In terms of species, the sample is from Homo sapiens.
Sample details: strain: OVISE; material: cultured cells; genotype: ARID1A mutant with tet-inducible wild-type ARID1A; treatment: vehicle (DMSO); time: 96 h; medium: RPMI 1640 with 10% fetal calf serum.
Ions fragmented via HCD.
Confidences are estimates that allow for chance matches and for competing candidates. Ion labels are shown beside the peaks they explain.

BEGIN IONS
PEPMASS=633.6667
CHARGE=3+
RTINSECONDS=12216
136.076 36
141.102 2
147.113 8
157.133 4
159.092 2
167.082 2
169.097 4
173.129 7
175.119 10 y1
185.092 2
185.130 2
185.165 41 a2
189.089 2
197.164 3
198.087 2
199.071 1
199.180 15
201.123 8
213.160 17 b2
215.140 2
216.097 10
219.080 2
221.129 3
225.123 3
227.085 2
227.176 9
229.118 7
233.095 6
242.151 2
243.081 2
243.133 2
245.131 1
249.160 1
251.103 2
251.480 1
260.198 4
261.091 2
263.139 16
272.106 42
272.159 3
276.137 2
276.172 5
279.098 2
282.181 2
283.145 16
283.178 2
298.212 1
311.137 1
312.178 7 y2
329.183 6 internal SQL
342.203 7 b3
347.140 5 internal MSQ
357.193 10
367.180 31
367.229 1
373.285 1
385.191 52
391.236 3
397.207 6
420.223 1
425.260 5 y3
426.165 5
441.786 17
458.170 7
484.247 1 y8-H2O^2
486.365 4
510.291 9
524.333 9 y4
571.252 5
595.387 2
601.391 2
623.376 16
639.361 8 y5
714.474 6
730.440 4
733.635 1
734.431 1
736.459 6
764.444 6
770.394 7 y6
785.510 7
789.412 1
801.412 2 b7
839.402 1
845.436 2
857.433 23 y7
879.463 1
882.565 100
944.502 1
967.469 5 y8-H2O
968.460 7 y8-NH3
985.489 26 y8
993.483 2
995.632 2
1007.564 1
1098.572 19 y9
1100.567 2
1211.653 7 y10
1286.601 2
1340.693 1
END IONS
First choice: LVEMSQLLQSMDVLHR, 99%
Modifications: none
Chemical formula: C81H139N23O25S2
Theoretical neutral mass: 1897.9754 Da
Precursor mass error: +1.5 ppm
Bonds covered: 12 of 15
From protein: Oxysterol-binding protein-related protein 3 (OSBPL3, Q9H4L5)
Order not fixed by the main ion series: L1-V2, M4-Q6